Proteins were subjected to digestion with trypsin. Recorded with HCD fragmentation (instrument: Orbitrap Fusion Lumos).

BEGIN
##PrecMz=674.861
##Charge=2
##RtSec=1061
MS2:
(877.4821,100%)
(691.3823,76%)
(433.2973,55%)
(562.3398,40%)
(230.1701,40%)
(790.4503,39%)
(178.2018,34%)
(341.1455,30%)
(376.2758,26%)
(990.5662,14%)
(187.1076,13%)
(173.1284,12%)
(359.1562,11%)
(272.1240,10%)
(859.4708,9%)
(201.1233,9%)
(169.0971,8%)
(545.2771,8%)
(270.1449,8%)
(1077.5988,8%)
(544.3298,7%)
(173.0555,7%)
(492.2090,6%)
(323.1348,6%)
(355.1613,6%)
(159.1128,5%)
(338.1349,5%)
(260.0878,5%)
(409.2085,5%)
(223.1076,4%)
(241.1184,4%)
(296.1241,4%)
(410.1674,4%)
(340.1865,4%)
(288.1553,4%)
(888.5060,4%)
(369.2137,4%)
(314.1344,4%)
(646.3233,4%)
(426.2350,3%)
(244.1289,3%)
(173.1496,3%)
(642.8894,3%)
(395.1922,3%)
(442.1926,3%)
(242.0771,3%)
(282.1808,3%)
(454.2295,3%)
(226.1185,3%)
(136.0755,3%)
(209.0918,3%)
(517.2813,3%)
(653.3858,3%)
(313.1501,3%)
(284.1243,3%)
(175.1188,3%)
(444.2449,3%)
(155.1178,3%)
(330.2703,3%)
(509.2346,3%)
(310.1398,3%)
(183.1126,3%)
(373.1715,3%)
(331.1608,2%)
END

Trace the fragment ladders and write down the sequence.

The precursor has m/z 674.861 and charge 2+, which gives a neutral mass of 1347.707 Da.

y ladder as read from the C-terminus, with water plus a proton (19.018) as the base:
y1 376.2758: +357.2580 = K(+229.16)
y2 433.2973: +57.0215 = G
y3 562.3398: +129.0425 = E
y4 691.3823: +129.0425 = E
y5 790.4503: +99.0680 = V
y6 877.4821: +87.0318 = S
y7 990.5662: +113.0841 = L/I
y8 1077.5988: +87.0326 = S
Taking the last y ion from MH+ leaves 271.12 = a gap that fits D + R (order open)

Take a proton (1.007) as the start and read the b series from the N-terminus:
b2 173.0555: +172.0482 = a gap that fits D + G (order open)
b3 272.1240: +99.0685 = V
b4 359.1562: +87.0322 = S

Putting the steps together: <172.0482>VSLSVEEGK[+229.1629]. This is not a full sequence. I and L are not distinguished.

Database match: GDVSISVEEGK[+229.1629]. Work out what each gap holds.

GD accounts for the 172.0482 gap (calc. 172.048).
The whole peptide comes to 1347.708 Da, against 1347.707 measured.

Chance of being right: 0.99
Explained peaks: 877.4821 = y6, 691.3823 = y4, 433.2973 = y2, 562.3398 = y3, 230.1701 = intact tag, 790.4503 = y5, 341.1455 = b4-H2O, 376.2758 = y1, 990.5662 = y7, 187.1076 = internal VS, 173.1284 = internal SI-CO, 359.1562 = b4, 272.1240 = b3, 859.4708 = y6-H2O, 201.1233 = internal SI, 169.0971 = internal VS-H2O, 270.1449 = internal SIS-H2O, 1077.5988 = y8, 544.3298 = y3-H2O, 173.0555 = b2, 159.1128 = internal VS-CO, 288.1553 = internal SIS, 244.1289 = a3, 454.2295 = b5-H2O, 183.1126 = internal SI-H2O, 331.1608 = a4